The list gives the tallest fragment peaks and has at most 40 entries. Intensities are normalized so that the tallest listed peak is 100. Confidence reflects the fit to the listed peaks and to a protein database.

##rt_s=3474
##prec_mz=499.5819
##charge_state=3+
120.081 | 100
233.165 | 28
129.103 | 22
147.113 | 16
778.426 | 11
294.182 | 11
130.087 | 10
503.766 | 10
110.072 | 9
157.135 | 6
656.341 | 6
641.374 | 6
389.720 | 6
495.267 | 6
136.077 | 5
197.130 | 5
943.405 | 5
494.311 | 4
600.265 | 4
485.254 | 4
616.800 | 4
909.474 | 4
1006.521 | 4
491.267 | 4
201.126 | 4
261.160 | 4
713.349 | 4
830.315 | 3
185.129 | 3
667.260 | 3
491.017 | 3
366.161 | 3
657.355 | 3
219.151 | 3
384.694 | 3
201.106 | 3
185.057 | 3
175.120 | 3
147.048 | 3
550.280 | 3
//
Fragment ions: 110.072: immonium H | 120.081: immonium F | 129.103: y1-H2O | 130.087: y1-NH3 | 136.077: immonium Y | 147.113: y1 | 233.165: a2 | 261.160: b2 | 294.182: y2 | 366.161: PMH internal | 389.720: y6²⁺ | 485.254: HAYI internal | 503.766: y8²⁺ | 600.265: PMHAY internal | 641.374: y5 | 713.349: PMHAYI internal | 778.426: y6 | 909.474: y7 | 1006.521: y8
Interpretation: FIDDPMHAYIFK, 0.99
PTMs: none
Elemental formula: C72H101N15O18S
Monoisotopic mass: 1495.7170 Da
Intensity explained: 76%
Backbone bonds with an ion: 7 of 11
Protein: Ubiquinone biosynthesis protein COQ4, mitochondrial (COQ4, O13525)
Protein positions: 193-204
Neutral mass: 1495.724 Da
Order not fixed by the main ion series: F1-I2, A8-I10

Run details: In terms of species, the sample is from Saccharomyces cerevisiae. The sample: material: mitochondria; genotype: wild type; method: Orbitrap Exploris 480, DDA positive mode. Proteins were cut into peptides with trypsin. Precursor fragmentation: HCD.